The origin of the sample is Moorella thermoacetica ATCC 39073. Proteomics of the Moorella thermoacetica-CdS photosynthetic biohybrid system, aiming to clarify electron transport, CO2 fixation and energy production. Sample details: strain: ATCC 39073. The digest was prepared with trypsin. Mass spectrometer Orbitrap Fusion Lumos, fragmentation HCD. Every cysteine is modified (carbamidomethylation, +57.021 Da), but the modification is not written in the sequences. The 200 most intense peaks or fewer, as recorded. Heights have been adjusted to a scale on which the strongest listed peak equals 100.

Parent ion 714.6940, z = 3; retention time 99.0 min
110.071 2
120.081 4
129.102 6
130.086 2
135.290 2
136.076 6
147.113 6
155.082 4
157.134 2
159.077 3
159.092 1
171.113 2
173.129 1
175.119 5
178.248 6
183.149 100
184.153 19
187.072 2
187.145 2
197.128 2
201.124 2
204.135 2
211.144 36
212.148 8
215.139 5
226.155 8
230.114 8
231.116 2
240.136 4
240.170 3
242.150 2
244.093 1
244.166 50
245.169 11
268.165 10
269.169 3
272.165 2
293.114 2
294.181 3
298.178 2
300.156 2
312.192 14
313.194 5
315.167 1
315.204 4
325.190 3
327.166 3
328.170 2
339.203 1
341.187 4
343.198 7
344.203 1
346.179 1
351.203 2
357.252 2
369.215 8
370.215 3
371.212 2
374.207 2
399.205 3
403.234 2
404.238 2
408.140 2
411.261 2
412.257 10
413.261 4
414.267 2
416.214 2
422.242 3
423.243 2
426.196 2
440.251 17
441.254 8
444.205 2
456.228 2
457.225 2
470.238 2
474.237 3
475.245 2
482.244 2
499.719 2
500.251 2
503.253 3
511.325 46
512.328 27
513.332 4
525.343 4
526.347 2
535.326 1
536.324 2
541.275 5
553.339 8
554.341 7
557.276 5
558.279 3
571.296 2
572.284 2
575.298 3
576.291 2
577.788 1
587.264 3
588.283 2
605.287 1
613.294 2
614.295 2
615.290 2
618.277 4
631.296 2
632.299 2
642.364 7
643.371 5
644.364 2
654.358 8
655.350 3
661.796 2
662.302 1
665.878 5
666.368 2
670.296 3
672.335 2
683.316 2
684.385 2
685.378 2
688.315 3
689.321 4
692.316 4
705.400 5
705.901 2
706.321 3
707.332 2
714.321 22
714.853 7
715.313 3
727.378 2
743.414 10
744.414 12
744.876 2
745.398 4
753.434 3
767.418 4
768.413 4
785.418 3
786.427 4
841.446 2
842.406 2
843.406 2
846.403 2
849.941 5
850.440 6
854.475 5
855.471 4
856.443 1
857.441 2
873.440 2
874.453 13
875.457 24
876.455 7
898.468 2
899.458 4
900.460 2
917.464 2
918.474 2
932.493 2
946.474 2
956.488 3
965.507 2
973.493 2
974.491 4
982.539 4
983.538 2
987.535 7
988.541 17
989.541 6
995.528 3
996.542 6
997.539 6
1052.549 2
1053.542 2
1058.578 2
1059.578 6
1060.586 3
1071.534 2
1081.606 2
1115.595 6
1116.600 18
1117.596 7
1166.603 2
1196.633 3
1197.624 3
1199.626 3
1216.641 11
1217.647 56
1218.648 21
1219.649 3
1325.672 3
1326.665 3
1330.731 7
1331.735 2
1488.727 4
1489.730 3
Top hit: GSLGEPLYEDVQTVLAEHGK, probability 0.90
PTMs: none | Elemental formula: C94H148N24O33 | Monoisotopic mass: 2141.0641 Da | Precursor mass error: -1.8 ppm | Explained intensity: 8% | Cleavages seen: 14 of 19 | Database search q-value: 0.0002 | Protein match: Pyruvate:ferredoxin oxidoreductase (Moth_0064, Q2RMD6) | Location: 332-351 | Organism: Moorella thermoacetica | Observed mass: 2141.060 Da | Termini: one end was not made by the enzyme | Order taken from the database: G1-G4, P6-L7, E17-H18
Explained peaks:
mz,ion
147.113,y1
204.135,y2
470.238,y4
541.275,y5
753.434,y7
854.475,y8
982.539,y9
1081.606,y10
1196.633,y11
1325.672,y12
744.876,y13(2+)
849.941,y15(2+)
315.167,b4
444.205,b5
1488.727,b14
129.102,y1-18
130.086,y1-17
965.507,y9-17
240.136,b3-18
426.196,b5-18
416.214,a5
110.071,imm H
136.076,imm Y
850.440,y15(2+) 13C
855.471,y8 13C
983.538,y9 13C
1326.665,y12 13C
1489.730,b14 13C